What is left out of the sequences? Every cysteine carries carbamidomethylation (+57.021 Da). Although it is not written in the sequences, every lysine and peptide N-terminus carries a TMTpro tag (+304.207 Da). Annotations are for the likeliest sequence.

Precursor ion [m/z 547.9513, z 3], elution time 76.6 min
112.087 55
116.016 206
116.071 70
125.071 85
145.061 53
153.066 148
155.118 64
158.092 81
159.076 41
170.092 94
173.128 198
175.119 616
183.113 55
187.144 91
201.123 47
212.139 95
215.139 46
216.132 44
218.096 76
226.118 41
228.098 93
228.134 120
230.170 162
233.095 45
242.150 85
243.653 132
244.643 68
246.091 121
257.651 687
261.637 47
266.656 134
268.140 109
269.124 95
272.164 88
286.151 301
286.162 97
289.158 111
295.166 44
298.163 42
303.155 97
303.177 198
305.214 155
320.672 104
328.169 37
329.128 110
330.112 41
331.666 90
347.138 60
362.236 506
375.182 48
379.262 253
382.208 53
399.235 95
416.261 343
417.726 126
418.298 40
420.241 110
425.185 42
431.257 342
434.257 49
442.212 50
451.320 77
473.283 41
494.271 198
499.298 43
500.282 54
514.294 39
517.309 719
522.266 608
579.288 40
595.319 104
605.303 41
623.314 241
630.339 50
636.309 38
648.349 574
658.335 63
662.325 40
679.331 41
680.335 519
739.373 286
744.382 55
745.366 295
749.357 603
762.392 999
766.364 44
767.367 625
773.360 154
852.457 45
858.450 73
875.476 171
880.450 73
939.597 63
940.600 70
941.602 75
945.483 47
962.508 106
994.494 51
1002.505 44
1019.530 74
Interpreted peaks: 175.12 -> y1; 303.18 -> y2; 416.26 -> y3; 517.31 -> y4; 648.35 -> y5; 762.39 -> y6; 875.48 -> y7; 962.51 -> y8; 1019.53 -> y9; 362.24 -> b1; 522.27 -> b2; 623.31 -> b3; 680.34 -> b4; 767.37 -> b5; 880.45 -> b6; 994.49 -> b7; 158.09 -> y1-NH3; 286.15 -> y2-NH3; 399.24 -> y3-NH3; 499.30 -> y4-H2O; 500.28 -> y4-NH3; 630.34 -> y5-H2O; 744.38 -> y6-H2O; 745.37 -> y6-NH3; 858.45 -> y7-NH3; 945.48 -> y8-NH3; 1002.51 -> y9-NH3; 605.30 -> b3-H2O; 662.33 -> b4-H2O; 749.36 -> b5-H2O; 494.27 -> a2; 595.32 -> a3; 739.37 -> a5; 852.46 -> a6; 145.06 -> internal-GS; 159.08 -> internal-TG; 173.13 -> internal-SL-CO; 183.11 -> internal-SL-H2O; 187.14 -> internal-TL-CO; 201.12 -> internal-SL; 215.14 -> internal-TL; 218.10 -> internal-NM-CO; 228.13 -> internal-LN; 233.10 -> internal-MT; 242.15 -> internal-LQ; 246.09 -> internal-NM; 329.13 -> internal-NMT-H2O; 347.14 -> internal-NMT; 112.09 -> R-NH3 immonium; 305.21 -> intact tag
What it could be:
- GCTGSLNMTLQR, high, 99%
PTMs: only the fixed ones
Elemental formula: C60[13C]7H117N19[15N]2O22S2
Calculated mass: 1640.8299 Da
Matched intensity: 67%
Taxon: Homo sapiens

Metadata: Source organism: Homo sapiens. Protease for the digest: trypsin. The mass spectrometer used was Orbitrap Exploris 480, with HCD as the fragmentation method.